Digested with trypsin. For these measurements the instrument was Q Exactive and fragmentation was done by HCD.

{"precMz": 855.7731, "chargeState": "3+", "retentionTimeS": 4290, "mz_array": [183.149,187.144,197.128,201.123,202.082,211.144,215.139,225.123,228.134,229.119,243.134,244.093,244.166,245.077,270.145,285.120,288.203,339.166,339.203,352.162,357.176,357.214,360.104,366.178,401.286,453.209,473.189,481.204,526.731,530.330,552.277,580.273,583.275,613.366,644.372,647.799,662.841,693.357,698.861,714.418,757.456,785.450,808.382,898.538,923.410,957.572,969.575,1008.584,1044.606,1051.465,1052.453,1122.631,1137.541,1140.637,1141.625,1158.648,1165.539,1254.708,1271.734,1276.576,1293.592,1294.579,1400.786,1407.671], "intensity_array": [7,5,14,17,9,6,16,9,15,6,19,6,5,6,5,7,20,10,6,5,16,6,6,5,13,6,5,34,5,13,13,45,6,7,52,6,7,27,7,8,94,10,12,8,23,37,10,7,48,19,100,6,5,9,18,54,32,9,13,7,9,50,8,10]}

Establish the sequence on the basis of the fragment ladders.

The precursor ion at m/z 855.7731 carries charge 3+, so its neutral mass is 2564.297 Da.

y ladder from the C-terminus, baseline water + proton = 19.018:
y2 288.203: +269.185 = a gap consistent with L/I + R
y3 401.286: +113.083 = L/I
y4 530.330: +129.044 = E
y5 644.372: +114.042 = N
y6 757.456: +113.084 = L/I
y8 957.572: +200.116 = a gap consistent with L/I + S, or T + V
y9 1044.606: +87.034 = S
y10 1158.648: +114.042 = N
y11 1271.734: +113.086 = L/I
y12 1400.786: +129.052 = E
Taking the last y ion from MH+ leaves 1164.52 = an open gap

Start at 1.007 (a proton) and follow the b series from the N-terminus:
b2 229.119: +228.112 = a gap consistent with D + L/I, or E + V, or M + P
b4 481.204: +252.085 = a gap consistent with D + H
b5 580.273: +99.069 = V
b6 693.357: +113.084 = L/I
b7 808.382: +115.025 = tentatively D
b8 923.410: +115.028 = D
b9 1052.453: +129.043 = E
b10 1165.539: +113.086 = L/I
b11 1294.579: +129.040 = E
b12 1407.671: +113.092 = L/I

Sequence with mass gaps: <228.112><252.085>VL<115.025>DELELNS<200.116>LNEL<269.185>. Read L as L or I.

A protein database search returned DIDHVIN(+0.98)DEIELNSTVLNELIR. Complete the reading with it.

DI accounts for the 228.112 gap (calc. 228.111).
DH accounts for the 252.085 gap (calc. 252.086).
N(+0.98) accounts for the 115.025 gap (calc. 115.027).
TV accounts for the 200.116 gap (calc. 200.116).
IR accounts for the 269.185 gap (calc. 269.185).
Calculated mass 2564.297 Da; observed 2564.297 Da.

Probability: 0.99
Explained peaks: 1052.453 [b9], 757.456 [y6], 1158.648 [y10], 644.372 [y5], 1294.579 [b11], 1044.606 [y9], 580.273 [b5], 957.572 [y8], 481.204 [b4], 1165.539 [b10], 693.357 [b6], 923.410 [b8], 288.203 [y2], 243.134 [int. EI], 1141.625 [y10-NH3], 201.123 [a2], 357.176 [int. ELN], 215.139 [int. EI-CO], 228.134 [int. LN], 552.277 [a5], 1271.734 [y11], 530.330 [y4], 401.286 [y3], 808.382 [b7], 1407.671 [b12], 339.166 [int. ELN-H2O], 225.123 [int. EI-H2O], 1254.708 [y11-NH3], 202.082 [int. NS], 1140.637 [y10-H2O], 1400.786 [y12], 1276.576 [b11-H2O], 244.093 [int. NE], 229.119 [b2], 245.077 [int. DE], 647.799 [b11(2+)], 583.275 [b10(2+)], 453.209 [b8-H2O(2+)], 360.104 [int. N(+0.98)DE], 1137.541 [a10], 473.189 [int. IN(+0.98)DE], 352.162 [int. DHV], 526.731 [b9(2+)], 366.178 [int. IDH]